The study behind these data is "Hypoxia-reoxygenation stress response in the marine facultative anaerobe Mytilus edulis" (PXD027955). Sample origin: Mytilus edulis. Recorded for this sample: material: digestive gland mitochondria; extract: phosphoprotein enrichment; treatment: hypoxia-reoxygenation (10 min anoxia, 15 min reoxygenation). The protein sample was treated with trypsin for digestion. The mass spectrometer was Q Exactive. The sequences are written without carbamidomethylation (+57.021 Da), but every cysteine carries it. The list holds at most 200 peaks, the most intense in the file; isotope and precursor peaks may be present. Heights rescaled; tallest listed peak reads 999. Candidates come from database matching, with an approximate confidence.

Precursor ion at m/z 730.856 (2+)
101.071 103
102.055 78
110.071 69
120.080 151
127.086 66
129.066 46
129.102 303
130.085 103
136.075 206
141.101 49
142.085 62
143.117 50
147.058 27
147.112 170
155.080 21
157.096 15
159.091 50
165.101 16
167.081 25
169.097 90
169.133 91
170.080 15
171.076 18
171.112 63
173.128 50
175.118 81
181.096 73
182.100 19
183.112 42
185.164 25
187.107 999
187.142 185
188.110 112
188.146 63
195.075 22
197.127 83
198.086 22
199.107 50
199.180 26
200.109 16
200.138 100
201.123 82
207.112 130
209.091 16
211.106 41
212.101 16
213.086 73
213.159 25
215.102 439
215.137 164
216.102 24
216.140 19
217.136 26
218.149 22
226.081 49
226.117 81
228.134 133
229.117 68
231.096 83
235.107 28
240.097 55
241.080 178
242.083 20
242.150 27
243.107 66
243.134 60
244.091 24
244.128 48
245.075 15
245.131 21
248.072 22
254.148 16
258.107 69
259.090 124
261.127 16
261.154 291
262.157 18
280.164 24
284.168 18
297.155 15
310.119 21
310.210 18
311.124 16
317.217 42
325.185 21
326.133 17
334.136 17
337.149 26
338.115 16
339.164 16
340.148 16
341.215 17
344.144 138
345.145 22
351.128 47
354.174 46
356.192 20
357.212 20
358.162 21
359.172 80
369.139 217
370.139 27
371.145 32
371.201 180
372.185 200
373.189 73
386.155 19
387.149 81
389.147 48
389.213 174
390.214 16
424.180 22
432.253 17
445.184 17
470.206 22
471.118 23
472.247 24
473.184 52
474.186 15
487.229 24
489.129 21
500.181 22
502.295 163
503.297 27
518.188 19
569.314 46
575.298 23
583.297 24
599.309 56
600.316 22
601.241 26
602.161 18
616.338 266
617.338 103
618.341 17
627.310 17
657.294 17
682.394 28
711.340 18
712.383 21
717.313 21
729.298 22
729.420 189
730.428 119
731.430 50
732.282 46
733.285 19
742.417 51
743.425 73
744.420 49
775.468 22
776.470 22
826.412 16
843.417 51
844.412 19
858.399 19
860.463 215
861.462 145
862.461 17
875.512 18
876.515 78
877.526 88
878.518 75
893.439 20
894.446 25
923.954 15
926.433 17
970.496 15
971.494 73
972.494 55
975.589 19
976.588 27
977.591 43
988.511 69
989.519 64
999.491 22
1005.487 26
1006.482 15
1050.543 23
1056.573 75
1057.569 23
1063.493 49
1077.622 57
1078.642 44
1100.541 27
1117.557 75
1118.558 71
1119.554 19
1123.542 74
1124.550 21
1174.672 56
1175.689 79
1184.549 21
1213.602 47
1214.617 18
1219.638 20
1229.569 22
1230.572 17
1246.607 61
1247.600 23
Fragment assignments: imm Q 101.071, imm E 102.055, y1-H2O 129.102, y1-NH3 130.085, y1 147.112, a2 187.107, a2 M+1 188.110, b2 215.102, y2-NH3 244.128, y2 261.154, y2 M+1 262.157, b3-H2O 326.133, int(VEE-H2O) 340.148, int(LNI) 341.215, b3 344.144, b3 M+1 345.145, int(NIQ) 356.192, int(VEE) 358.162, int(MLN) 359.172, int(EEQ-H2O) 369.139, int(EEQ-H2O) M+1 370.139, y3-H2O 371.201, y3-NH3 372.185, int(QML) 373.189, int(EEQ) 387.149, int(EQM) 389.147, y3 389.213, y3 M+1 390.214, b4 473.184, b4 M+1 474.186, int(QMLN) 487.229, y4 502.295, y4 M+1 503.297, int(EEQM) 518.188, y5-NH3 599.309, y5-NH3 M+1 600.316, b5 601.241, y5 616.338, y5 M+1 617.338, y5 M+2 618.341, y7 860.463, y7 M+1 861.462, y7 M+2 862.461, y8-NH3 971.494, y8-NH3 M+1 972.494, y8 988.511, y8 M+1 989.519, y9-NH3 1100.541, y9 1117.557, y9 M+1 1118.558, y9 M+2 1119.554, y10-NH3 1229.569, y10-NH3 M+1 1230.572, y10 1246.607, y10 M+1 1247.600
Assignment: DVEEQMLNIQNK
How sure: confident
Could also be: none in contention
Molecular formula: C60H101N17O23S
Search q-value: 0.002